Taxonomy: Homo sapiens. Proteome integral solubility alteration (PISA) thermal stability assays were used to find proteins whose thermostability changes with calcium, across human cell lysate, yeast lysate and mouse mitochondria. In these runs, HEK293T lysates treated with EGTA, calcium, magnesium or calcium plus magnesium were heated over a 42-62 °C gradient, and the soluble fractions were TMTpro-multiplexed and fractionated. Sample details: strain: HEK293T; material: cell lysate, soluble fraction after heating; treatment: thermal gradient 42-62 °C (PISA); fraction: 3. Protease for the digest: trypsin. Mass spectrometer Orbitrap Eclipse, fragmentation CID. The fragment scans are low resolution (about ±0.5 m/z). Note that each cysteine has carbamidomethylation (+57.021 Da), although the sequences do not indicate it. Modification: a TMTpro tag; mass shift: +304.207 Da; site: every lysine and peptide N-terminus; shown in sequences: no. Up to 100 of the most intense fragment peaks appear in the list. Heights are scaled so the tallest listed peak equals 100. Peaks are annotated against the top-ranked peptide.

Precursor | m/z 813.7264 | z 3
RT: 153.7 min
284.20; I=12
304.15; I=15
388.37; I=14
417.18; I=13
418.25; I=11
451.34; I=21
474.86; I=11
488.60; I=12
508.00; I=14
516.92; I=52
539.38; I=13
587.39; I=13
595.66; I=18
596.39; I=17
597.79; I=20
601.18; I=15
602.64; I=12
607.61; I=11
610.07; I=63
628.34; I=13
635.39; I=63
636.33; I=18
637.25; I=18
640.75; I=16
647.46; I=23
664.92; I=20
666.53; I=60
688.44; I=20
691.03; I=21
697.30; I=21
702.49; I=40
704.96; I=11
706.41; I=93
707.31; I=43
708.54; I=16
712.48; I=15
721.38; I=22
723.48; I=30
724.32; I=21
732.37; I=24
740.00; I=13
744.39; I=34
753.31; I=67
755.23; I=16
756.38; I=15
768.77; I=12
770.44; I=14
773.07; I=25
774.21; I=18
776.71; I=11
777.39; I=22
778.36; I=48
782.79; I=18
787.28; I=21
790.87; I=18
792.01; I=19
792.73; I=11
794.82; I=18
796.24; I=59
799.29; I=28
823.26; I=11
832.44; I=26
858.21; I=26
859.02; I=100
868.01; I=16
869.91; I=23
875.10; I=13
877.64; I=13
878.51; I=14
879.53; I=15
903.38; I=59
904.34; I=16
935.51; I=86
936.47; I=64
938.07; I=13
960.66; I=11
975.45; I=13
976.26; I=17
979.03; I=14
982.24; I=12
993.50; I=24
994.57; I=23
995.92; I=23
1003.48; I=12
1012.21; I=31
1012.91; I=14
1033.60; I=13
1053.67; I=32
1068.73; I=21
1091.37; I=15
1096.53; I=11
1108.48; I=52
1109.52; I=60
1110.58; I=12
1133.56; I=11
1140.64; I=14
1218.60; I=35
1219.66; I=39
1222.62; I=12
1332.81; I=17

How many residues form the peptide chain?
Its length is 18 residues.

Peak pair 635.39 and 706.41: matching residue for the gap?
Subtraction gives 71.02, which matches the residue mass of alanine (A) (71.04).

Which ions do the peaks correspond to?
m/z 304.15: y2
m/z 417.18: y3
m/z 635.39: y4
m/z 706.41: y5
m/z 777.39: y6
m/z 878.51: y7
m/z 993.50: y8
m/z 1108.48: y9
m/z 753.31: y12++
m/z 935.51: b6
m/z 1218.60: b8
m/z 666.53: b9++
m/z 903.38: b14++
m/z 1012.21: b15++
m/z 1068.73: b16++
m/z 975.45: y8-H2O
m/z 636.33: y4 13C
m/z 707.31: y5 13C
m/z 936.47: b6 13C

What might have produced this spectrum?
- TLGEDDPWLDDTAAW[Dioxidation]IER	strong, 90%

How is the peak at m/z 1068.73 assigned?
What appears at m/z 1068.73 is b16++, namely the first 16 residues (TLGEDDPWLDDTAAWI), charge 2+.

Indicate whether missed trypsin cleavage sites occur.
Missed cleavages: none.

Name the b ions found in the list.
b6, b8, b9, b14, b15 and b16.

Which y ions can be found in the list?
y2, y3, y4, y5, y6, y7, y8, y9 and y12.